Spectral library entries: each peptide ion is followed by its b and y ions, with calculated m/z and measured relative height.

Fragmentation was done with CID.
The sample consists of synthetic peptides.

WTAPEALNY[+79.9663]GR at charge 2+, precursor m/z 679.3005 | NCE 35
232.140	1	y2
288.134	6	b2
359.171	5	b3
475.170	5	y3
500.218	44	y8++
535.737	69	y9++
585.267	4	b5
586.261	3	y10++
589.213	21	y4
656.304	5	b6
702.297	15	y5
769.388	4	b7
773.334	13	y6
883.431	1	b8
902.377	3	y7
999.430	100	y8
1070.467	34	y9
1171.514	3	y10

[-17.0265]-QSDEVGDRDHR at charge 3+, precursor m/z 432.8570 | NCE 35
175.119	2	y1
199.071	1	b2
292.157	6	y4++
312.178	22	y2
314.098	5	b3
349.670	5	y5++
378.181	100	y6++
427.205	9	y3
427.715	3	y7++
443.141	16	b4
492.236	11	y8++
542.209	8	b5
549.750	4	y9++

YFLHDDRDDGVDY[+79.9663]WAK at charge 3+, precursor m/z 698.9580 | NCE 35
218.150	1	y2
281.145	1	b4++
311.139	26	b2
324.133	3	y4++
338.658	2	b5++
381.647	1	y5++
396.172	2	b6++
404.229	3	y3
424.223	7	b3
431.181	3	y6++
459.691	2	y7++
474.222	2	b7++
517.205	5	y8++
531.736	11	b8++
561.282	9	b4
574.718	2	y9++
589.249	44	b9++
617.760	24	b10++
647.259	31	y4
652.769	15	y10++
667.294	32	b11++
676.309	23	b5
710.282	30	y11++
724.807	27	b12++
762.286	12	y5
767.796	56	y12++
791.336	8	b6
836.325	43	y13++
846.322	20	b13++
861.354	9	y6
892.867	100	y14++
918.376	42	y7
939.362	14	b14++
947.437	3	b7
966.402	15	y15++
974.881	33	b15++
1033.403	8	y8
1148.430	2	y9
1177.491	4	b9
1234.512	2	b10
1419.558	1	y11

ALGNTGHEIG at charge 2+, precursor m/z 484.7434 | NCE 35
185.128	30	b2
189.123	4	y2
242.150	7	b3
356.193	7	b4
390.685	9	b8++
392.683	11	y8++
447.227	82	b9++
449.225	18	y9++
455.225	7	y4
457.241	9	b5
512.246	18	y5
613.294	18	y6
651.321	5	b7
727.337	11	y7
780.363	18	b8
784.358	100	y8

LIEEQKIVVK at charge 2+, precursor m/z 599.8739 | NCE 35
227.175	18	b2
246.181	18	y2
345.250	17	y3
356.218	7	b3
357.747	2	y6++
422.269	2	y7++
427.753	2	b7++
458.334	21	y4
485.261	7	b4
486.790	76	y8++
526.821	1	b9++
543.332	54	y9++
586.429	17	y5
613.319	6	b5
714.487	27	y6
741.414	7	b6
843.530	40	y7
854.498	20	b7
953.567	30	b8
972.572	100	y8
1052.635	29	b9
1085.656	2	y9

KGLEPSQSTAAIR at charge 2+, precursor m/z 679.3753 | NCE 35
288.203	1	y2
299.208	4	b3
359.240	5	y3
373.711	1	y7++
428.250	15	b4
430.277	4	y4
464.740	3	b9++
465.754	11	y9++
500.259	1	b10++
525.303	3	b5
530.275	3	y10++
531.325	3	y5
535.777	4	b11++
592.320	1	b12++
612.335	3	b6
615.328	11	y12++
618.357	10	y6
740.394	3	b7
746.416	3	y7
827.426	1	b8
833.448	4	y8
928.473	4	b9
930.500	100	y9
999.511	10	b10
1059.543	11	y10
1070.548	3	b11
1172.627	4	y11
1183.632	8	b12
1229.648	19	y12

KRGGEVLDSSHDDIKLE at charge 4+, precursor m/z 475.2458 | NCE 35
148.060	5	y1
195.123	1	y3++
261.145	13	y2
264.648	4	b5++
285.203	1	b2
314.182	14	b6++
314.838	5	b9+++
348.505	7	y9+++
366.692	1	y6++
370.724	23	b7++
386.847	2	y10+++
389.239	15	y3
399.246	2	b4
424.542	21	y11+++
428.238	45	b8++
435.222	20	y7++
457.565	4	y12+++
466.220	32	b13+++
478.738	2	y8++
500.579	2	y13+++
502.324	20	y4
515.270	8	b10++
522.254	67	y9++
528.289	9	b5
546.613	5	b15+++
579.767	100	y10++
583.799	13	b11++
590.627	9	y16+++
617.350	11	y5
627.357	20	b6
636.309	84	y11++
641.313	8	b12++
685.844	10	y12++
698.826	11	b13++
732.377	18	y6
740.441	2	b7
755.368	27	b14++
819.416	4	b15++
855.468	1	b8
869.436	2	y7

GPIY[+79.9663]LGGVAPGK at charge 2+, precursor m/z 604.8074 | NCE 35
204.134	6	y2
264.661	2	y6++
268.166	8	b3
301.187	81	y3
372.224	55	y4
471.293	6	y5
511.195	40	b4
528.314	33	y6
576.297	17	y11++
585.336	63	y7
624.279	34	b5
681.301	11	b6
698.420	55	y8
738.322	6	b7
837.391	51	b8
908.428	100	b9
941.449	51	y9
1005.481	4	b10
1054.533	14	y10
1062.502	5	b11

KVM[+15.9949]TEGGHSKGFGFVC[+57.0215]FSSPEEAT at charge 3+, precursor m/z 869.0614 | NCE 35
536.266	4	b10++
546.241	20	y5
605.296	2	b5
633.273	7	y6
638.311	9	b12++
720.305	4	y7
740.356	16	b14++
789.890	47	b15++
831.877	2	y15++
856.398	4	b8
943.430	36	b9
986.956	38	b18++
1000.944	4	y19++
1027.404	9	y9
1030.472	100	b19++
1078.998	4	b20++
1126.472	2	y10
1143.520	29	b21++
1189.507	4	y22++
1208.041	33	b22++
1239.041	7	y23++
1243.559	11	b23++

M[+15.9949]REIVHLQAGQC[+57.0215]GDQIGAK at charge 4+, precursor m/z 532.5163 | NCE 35
218.150	4	y2
258.661	1	y5++
275.171	25	y3
316.174	3	y6++
341.852	2	b8+++
344.685	7	y7++
365.531	2	b9+++
384.538	10	b10+++
388.255	16	y4
391.703	1	b6++
424.700	33	y8++
427.224	81	b11+++
433.186	100	b3
448.245	2	b7++
480.568	81	b12+++
488.729	4	y9++
494.909	2	y14+++
499.575	19	b13+++
512.274	13	b8++
516.314	28	y5
517.240	14	y10++
537.917	7	b14+++
546.270	1	b4
547.792	25	b9++
576.303	30	b10++
580.603	6	b15+++
608.640	5	y17+++
618.298	42	b16+++
631.341	50	y6
637.305	60	b17+++
640.332	78	b11++
645.339	2	b5
660.984	27	b18+++
673.330	1	y13++
688.362	89	y7
720.348	18	b12++
741.860	1	y14++
748.858	9	b13++
806.372	6	b14++
848.393	28	y8
870.401	20	b15++
955.454	2	b17++